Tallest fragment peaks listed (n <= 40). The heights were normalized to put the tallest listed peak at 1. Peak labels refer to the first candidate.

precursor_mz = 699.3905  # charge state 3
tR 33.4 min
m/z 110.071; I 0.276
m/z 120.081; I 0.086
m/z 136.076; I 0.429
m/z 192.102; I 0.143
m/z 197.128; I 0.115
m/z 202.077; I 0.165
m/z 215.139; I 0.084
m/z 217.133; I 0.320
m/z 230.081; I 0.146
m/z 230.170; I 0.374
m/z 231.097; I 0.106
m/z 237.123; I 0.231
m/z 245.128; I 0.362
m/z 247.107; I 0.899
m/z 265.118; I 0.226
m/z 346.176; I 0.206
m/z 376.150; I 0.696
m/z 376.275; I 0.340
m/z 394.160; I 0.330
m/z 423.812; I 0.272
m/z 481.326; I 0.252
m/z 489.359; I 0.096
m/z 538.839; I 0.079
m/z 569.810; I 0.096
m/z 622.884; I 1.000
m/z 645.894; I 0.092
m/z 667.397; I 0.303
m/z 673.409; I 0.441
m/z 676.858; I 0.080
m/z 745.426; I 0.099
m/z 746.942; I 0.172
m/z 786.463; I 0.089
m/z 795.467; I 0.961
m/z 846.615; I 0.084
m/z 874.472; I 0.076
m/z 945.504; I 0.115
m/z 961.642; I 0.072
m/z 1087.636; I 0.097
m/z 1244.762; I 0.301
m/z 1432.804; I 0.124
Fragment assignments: 376.275 (y1 +K[+229.1629]), 846.615 (y3 +LK[+229.1629]), 423.812 (y3++), 961.642 (y4 +D), 481.326 (y4++), 538.839 (y5++ +D), 1244.762 (y7 +PA), 622.884 (y7++), 673.409 (y8++ +T), 746.942 (y9++ +F), 795.467 (y10++ +P), 265.118 (b2 +YT), 394.160 (b3 +E), 786.463 (y10-H2O++), 247.107 (b2-H2O), 376.150 (b3-H2O), 237.123 (a2), 217.133 (int(PF-CO)), 231.097 (int(TE)), 245.128 (int(PF)), 346.176 (int(PFT)), 120.081 (immonium F), 136.076 (immonium Y), 230.170 (cleaved tag)
Candidate: YTEIPFTPADDLK[+229.1629]K[+229.1629], almost certain, 99%
Modified residues: a TMT 6/10/11-plex tag on K13 and a TMT 6/10/11-plex tag on K14 | Chemical formula: C92[13C]8H156N18[15N]2O28 | Calculated monoisotopic mass: 2095.1607 Da | Matched intensity: 80% | Bond coverage: 10 of 13 | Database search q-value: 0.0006 | Residues the ladder does not order: Y1-T2, P8-A9, L12-K13

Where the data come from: Organism: Chryseobacterium sp. P567. Sample details: strain: WX1; material: cells; time: 24 h; medium: doxycycline degradation medium. Proteins were subjected to digestion with trypsin. Note that the data were acquired on Orbitrap Exploris 480 with HCD fragmentation.